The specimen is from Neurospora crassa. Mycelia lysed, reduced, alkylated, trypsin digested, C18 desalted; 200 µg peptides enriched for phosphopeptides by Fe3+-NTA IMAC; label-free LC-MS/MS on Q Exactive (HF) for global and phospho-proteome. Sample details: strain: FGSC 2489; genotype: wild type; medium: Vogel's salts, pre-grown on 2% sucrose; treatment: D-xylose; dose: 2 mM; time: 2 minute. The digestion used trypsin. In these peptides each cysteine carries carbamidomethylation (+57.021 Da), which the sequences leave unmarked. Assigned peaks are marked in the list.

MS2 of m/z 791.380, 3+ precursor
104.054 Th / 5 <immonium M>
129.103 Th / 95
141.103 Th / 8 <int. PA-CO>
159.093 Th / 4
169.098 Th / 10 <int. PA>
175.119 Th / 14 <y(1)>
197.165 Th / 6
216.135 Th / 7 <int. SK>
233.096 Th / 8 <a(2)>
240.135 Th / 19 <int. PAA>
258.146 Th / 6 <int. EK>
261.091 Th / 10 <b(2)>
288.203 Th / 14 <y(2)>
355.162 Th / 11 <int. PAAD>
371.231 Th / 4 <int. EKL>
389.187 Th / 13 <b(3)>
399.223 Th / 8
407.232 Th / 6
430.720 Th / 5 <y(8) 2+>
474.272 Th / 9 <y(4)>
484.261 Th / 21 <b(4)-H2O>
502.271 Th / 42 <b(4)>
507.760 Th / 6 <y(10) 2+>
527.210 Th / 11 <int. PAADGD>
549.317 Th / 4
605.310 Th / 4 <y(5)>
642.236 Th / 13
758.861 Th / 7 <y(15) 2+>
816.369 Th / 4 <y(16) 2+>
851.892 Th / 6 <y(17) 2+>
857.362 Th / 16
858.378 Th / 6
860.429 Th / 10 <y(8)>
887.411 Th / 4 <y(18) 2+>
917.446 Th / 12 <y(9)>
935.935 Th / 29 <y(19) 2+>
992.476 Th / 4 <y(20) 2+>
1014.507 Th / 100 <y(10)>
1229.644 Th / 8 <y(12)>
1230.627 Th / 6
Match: MEKLPAADGDDSKPGPSAMGELR
Estimated confidence: very strong
Also possible: nothing close
Formula: C98H162N28O36S2; Calculated mass: 2371.1148 Da; Share of listed intensity explained: 72%; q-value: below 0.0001; Protein: Orotate phosphoribosyltransferase (ura-5, Q7RVF7); Protein positions: 168-190; Organism: Neurospora crassa; Observed mass: 2371.118 Da